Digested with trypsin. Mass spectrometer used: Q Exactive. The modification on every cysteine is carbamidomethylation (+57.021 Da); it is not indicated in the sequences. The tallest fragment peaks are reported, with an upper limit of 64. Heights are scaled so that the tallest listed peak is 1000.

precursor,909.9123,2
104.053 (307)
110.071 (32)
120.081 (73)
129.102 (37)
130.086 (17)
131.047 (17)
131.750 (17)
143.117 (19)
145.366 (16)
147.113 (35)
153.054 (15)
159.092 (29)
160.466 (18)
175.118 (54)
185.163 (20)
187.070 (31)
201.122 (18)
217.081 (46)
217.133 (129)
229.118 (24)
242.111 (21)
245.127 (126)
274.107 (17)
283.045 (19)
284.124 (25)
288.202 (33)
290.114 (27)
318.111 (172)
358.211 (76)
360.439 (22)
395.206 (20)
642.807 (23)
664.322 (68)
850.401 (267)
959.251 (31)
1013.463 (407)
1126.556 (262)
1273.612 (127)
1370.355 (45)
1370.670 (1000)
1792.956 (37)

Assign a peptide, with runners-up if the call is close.
* ADMMPFLYWNMMLR [confident]

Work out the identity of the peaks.
mz,ion
175.118,y1 +R
288.202,y2 +L
664.322,y5 +NMM
850.401,y6 +W
1013.463,y7 +Y
1126.556,y8 +L
1273.612,y9 +F
1370.670,y10 +P
187.070,b2 +AD
318.111,b3 +M
290.114,a3
217.133,internal PF-CO
245.127,internal PF
358.211,internal PFL
104.053,immonium M
120.081,immonium F
159.092,immonium W

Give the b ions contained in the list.
b2 and b3.

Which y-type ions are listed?
y1, y2, y5, y6, y7, y8, y9 and y10.

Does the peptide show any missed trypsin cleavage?
Count: 0.